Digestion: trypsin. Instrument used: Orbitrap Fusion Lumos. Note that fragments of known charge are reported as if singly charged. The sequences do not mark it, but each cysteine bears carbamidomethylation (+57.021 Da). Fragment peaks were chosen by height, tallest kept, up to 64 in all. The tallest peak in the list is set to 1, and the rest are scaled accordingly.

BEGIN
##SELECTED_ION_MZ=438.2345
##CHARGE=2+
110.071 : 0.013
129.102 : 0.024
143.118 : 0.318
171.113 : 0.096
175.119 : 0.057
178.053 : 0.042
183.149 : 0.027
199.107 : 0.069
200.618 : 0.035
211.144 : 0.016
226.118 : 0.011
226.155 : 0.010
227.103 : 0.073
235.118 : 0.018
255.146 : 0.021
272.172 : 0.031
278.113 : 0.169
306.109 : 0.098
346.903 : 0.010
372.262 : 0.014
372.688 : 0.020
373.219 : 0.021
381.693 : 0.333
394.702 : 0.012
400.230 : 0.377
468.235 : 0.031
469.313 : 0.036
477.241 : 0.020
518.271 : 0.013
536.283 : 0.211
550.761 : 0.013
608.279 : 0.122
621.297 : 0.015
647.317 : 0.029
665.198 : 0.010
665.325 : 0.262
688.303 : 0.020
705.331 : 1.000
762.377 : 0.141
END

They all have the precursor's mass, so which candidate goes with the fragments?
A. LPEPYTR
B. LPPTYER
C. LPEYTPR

C, peptide LPEYTPR. Matched b and y ions: 6 for A, 5 for B and 8 for C.

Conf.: 0.99
Ion assignments:
mz,ion
175.119,y1
183.149,a2
211.144,b2
255.146,y2-NH3
272.172,y2
372.688,y6-H2O(2+)
373.219,y3
381.693,y6(2+)
518.271,y4-H2O
536.283,y4
647.317,y5-H2O
665.325,y5
762.377,y6